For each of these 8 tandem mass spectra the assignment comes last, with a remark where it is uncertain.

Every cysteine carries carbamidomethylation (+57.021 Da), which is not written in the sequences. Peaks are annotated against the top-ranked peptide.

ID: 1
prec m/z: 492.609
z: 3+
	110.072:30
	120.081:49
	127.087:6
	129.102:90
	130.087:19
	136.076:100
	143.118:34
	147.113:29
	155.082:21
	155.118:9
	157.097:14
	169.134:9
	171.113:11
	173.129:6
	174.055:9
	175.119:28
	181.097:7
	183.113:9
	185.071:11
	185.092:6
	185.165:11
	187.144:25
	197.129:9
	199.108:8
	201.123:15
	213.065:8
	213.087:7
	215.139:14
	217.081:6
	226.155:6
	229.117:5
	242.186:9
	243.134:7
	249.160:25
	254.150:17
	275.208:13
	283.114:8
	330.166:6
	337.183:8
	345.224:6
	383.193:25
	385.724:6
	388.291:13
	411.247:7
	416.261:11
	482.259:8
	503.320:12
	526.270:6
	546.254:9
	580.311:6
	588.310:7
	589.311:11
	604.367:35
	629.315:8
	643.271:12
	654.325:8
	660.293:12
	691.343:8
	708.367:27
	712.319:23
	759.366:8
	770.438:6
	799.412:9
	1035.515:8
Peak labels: 147.113 y(1); 275.208 y(2); 388.291 y(3); 503.320 y(4); 604.367 y(5); 197.129 b(2); 254.150 b(3); 482.259 b(5); 759.366 b(7); 129.102 y(1)-H2O; 130.087 y(1)-NH3; 169.134 a(2); 226.155 a(3); 330.166 int(ITD); 383.193 int(PGVE); 546.254 int(PGVEY); 136.076 imm. Y
Peptide: VPGVEYNITDLKK
Confidence in the match: 99%
Modifications: none
Chemical formula: C67H110N16O21
Explained intensity: 41%

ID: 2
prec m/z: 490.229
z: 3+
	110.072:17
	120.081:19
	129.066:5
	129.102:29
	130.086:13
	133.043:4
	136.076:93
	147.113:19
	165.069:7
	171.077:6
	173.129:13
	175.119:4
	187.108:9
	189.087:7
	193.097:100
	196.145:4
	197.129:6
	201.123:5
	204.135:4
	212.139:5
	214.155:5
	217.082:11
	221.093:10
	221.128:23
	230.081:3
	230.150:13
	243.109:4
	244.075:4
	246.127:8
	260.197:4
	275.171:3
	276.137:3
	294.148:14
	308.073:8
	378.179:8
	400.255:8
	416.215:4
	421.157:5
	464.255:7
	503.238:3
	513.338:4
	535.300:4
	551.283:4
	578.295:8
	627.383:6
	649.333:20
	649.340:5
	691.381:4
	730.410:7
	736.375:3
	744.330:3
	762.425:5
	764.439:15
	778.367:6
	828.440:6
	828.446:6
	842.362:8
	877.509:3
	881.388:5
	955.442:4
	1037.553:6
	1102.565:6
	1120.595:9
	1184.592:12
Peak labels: 147.113 y(1); 294.148 y(2); 464.255 y(4); 691.381 y(6); 828.440 y(7); 551.283 y(9)^2; 221.093 b(2); 129.102 y(1)-H2O; 130.086 y(1)-NH3; 230.150 y(2)-CH4SO; 276.137 y(2)-H2O; 400.255 y(4)-CH4SO; 513.338 y(5)-CH4SO; 627.383 y(6)-CH4SO; 764.439 y(7)-CH4SO; 1037.553 y(9)-CH4SO; 1184.592 y(10)-CH4SO; 193.097 a(2); 308.073 int(M(ox)C); 421.157 int(M(ox)CI); 110.072 imm. H; 133.043 imm. C(cam); 136.076 imm. Y
Peptide: GYM(ox)CIHNLGIM(ox)K
Confidence in the match: 98%
Modifications: oxidation on M3 and oxidation on M11
Chemical formula: C62H101N17O18S3
Explained intensity: 59%

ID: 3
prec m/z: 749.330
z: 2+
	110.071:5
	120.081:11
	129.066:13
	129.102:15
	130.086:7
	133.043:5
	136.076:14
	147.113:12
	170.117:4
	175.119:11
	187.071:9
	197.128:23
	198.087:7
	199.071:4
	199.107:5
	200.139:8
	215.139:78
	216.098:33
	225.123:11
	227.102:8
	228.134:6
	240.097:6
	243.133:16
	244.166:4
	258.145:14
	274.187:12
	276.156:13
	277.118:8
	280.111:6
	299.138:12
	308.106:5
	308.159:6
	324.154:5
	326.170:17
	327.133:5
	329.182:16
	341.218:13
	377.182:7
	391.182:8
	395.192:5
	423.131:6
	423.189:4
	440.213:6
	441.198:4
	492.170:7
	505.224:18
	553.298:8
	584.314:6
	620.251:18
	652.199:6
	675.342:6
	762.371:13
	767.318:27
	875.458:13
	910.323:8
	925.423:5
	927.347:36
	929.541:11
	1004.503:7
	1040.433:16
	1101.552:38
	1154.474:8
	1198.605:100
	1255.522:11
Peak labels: 147.113 y(1); 276.156 y(2); 391.182 y(3); 505.224 y(4); 620.251 y(5); 767.318 y(6); 927.347 y(7); 1040.433 y(8); 1154.474 y(9); 1255.522 y(10); 243.133 b(2); 129.102 y(1)-H2O; 130.086 y(1)-NH3; 258.145 y(2)-H2O; 910.323 y(7)-NH3; 225.123 b(2)-H2O; 326.170 b(3)-H2O; 440.213 b(4)-H2O; 441.198 b(4)-NH3; 553.298 b(5)-H2O; 215.139 a(2); 198.087 int(TN-H2O); 200.139 int(NL-CO); 216.098 int(TN); 228.134 int(NL); 280.111 int(CF-CO); 308.106 int(CF); 329.182 int(ITN); 423.131 int(CFD); 492.170 int(FDND); 120.081 imm. F; 133.043 imm. C(cam)
Peptide: EITNLCFDNDEK
Confidence in the match: 99%
Modifications: only the fixed ones
Chemical formula: C62H96N16O25S
Explained intensity: 54%

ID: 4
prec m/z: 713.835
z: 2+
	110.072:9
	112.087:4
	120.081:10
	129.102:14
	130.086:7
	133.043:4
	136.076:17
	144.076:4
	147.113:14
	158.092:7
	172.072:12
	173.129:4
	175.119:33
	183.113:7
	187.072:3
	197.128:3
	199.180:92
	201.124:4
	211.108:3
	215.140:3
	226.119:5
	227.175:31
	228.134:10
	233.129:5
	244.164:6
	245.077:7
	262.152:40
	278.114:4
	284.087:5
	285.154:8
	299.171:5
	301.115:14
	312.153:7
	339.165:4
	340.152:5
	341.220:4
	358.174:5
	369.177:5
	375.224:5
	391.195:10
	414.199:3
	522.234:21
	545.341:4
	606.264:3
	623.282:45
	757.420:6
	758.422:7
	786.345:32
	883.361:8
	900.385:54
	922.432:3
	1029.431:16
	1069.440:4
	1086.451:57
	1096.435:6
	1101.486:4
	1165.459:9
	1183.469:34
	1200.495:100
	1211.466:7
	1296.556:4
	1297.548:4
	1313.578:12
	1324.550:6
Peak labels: 175.119 y(1); 262.152 y(2); 391.195 y(3); 522.234 y(4); 623.282 y(5); 786.345 y(6); 900.385 y(7); 1029.431 y(8); 1086.451 y(9); 1200.495 y(10); 1313.578 y(11); 227.175 b(2); 341.220 b(3); 158.092 y(1)-NH3; 883.361 y(7)-NH3; 1183.469 y(10)-NH3; 1296.556 y(11)-NH3; 199.180 a(2); 144.076 int(NG-CO); 172.072 int(NG); 187.072 int(GE); 228.134 int(LN); 278.114 int(NY); 285.154 int(LNG); 301.115 int(NGE); 414.199 int(LNGE); 112.087 imm. R-NH3; 136.076 imm. Y; 1297.548 y(11)-NH3 isotope
Peptide: ILNGENYTMESR
Confidence in the match: 99%
Modifications: none
Chemical formula: C59H95N17O22S
Explained intensity: 77%

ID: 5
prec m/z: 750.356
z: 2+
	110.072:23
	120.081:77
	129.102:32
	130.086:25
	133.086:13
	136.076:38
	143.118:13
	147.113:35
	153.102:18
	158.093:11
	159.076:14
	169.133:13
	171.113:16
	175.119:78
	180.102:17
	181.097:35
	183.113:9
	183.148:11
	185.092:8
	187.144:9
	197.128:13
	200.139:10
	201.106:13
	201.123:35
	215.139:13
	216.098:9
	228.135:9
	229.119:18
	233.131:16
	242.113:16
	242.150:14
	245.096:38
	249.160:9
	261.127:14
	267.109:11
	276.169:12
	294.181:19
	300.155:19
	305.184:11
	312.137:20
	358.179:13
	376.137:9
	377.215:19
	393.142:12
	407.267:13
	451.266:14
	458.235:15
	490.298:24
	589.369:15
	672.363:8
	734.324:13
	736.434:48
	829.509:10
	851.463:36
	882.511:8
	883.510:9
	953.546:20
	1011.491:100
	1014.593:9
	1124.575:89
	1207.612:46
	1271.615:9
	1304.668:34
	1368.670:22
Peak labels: 175.119 y(1); 276.169 y(2); 377.215 y(3); 490.298 y(4); 589.369 y(5); 736.434 y(6); 851.463 y(7); 1011.491 y(8); 1124.575 y(9); 1271.615 y(10); 1368.670 y(11); 376.137 b(3); 158.093 y(1)-NH3; 1207.612 y(10)-CH4SO; 1304.668 y(11)-CH4SO; 312.137 b(3)-CH4SO; 201.106 a(2); 358.179 int(PM(ox)L); 120.081 imm. F
Peptide: MPM(ox)LCDFVLTTR
Confidence in the match: 70%
Alternatives: M(ox)PMLCDFVLTTR (confidence 25%)
The site of the modification is ambiguous.

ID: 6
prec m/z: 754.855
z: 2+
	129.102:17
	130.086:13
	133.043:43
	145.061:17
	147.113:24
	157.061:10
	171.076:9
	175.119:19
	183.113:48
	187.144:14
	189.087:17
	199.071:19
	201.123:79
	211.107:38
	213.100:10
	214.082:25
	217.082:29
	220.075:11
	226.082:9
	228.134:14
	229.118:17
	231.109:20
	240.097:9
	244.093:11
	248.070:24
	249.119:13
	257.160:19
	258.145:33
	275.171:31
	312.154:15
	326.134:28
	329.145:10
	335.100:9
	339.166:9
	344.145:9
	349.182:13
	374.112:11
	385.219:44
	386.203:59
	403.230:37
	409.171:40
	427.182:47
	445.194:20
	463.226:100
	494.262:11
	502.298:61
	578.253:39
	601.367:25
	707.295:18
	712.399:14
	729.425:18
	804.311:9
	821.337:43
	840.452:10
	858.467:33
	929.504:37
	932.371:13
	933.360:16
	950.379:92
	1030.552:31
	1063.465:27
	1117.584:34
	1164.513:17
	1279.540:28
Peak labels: 147.113 y(1); 275.171 y(2); 403.230 y(3); 502.298 y(4); 601.367 y(5); 729.425 y(6); 858.467 y(7); 929.504 y(8); 1030.552 y(9); 1117.584 y(10); 145.061 b(2); 129.102 y(1)-H2O; 130.086 y(1)-NH3; 257.160 y(2)-H2O; 258.145 y(2)-NH3; 385.219 y(3)-H2O; 386.203 y(3)-NH3; 712.399 y(6)-NH3; 840.452 y(7)-H2O; 214.082 b(3)-H2O; 374.112 b(4)-H2O; 329.145 int(AEQ); 335.100 int(SSC); 133.043 imm. C(cam)
Peptide: GSSCSTAEQVVQQK
Confidence in the match: 99%
Modifications: only the fixed ones
Chemical formula: C59H101N19O25S
Explained intensity: 39%

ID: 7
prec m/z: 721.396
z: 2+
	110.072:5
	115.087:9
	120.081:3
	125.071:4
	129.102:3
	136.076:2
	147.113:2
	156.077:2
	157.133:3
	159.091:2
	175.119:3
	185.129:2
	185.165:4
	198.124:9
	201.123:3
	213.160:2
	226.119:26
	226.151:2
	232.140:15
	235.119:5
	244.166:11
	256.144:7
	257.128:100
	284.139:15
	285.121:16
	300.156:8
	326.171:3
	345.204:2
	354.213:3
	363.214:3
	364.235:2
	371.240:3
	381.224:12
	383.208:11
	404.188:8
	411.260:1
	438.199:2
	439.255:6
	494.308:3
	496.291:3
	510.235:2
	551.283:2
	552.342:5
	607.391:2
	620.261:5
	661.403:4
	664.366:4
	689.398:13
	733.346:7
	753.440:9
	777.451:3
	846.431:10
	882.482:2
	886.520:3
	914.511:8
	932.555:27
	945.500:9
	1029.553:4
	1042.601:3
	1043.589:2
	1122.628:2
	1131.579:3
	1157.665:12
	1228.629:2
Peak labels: 175.119 y(1); 371.240 y(3); 753.440 y(6); 882.482 y(7); 1029.553 y(8); 185.129 b(2); 300.156 b(3); 354.213 y(3)-NH3; 157.133 a(2); 120.081 imm. F; 159.091 imm. W
Peptide: IADIFEPWVPVR
Confidence in the match: 90%
Modifications: none
Chemical formula: C70H104N16O17
Explained intensity: 9%

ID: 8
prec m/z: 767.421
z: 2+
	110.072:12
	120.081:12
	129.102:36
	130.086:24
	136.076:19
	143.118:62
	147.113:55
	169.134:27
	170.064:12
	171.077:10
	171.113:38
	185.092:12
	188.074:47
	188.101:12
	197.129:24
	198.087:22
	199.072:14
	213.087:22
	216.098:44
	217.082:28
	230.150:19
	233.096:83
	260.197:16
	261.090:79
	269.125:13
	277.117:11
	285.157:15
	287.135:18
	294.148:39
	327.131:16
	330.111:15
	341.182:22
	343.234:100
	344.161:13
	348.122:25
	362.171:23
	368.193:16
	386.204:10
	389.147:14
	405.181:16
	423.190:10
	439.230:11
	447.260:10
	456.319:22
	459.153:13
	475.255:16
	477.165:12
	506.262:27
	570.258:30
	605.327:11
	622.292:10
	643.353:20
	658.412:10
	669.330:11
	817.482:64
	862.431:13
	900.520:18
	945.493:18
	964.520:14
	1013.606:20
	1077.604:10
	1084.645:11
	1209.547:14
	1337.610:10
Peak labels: 147.113 y(1); 343.234 y(3); 456.319 y(4); 817.482 y(7); 964.520 y(8); 1077.604 y(9); 171.113 b(2); 285.157 b(3); 386.204 b(4); 129.102 y(1)-H2O; 130.086 y(1)-NH3; 900.520 y(8)-CH4SO; 1013.606 y(9)-CH4SO; 1084.645 y(10)-CH4SO; 368.193 b(4)-H2O; 439.230 b(5)-H2O; 143.118 a(2); 269.125 int(NTA-H2O); 287.135 int(NTA); 344.161 int(PTY-H2O); 362.171 int(PTY); 475.255 int(PTYL); 136.076 imm. Y
Peptide: AVNTALM(ox)PTYLPVK
Confidence in the match: 99%
Modifications: oxidation on M7
Chemical formula: C70H116N16O20S
Explained intensity: 42%

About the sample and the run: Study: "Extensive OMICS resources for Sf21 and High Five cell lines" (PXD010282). Species listed for the study: Spodoptera frugiperda and Trichoplusia ni. The peptides come from proteins digested with trypsin. Note that fragments of known charge are reported as if singly charged.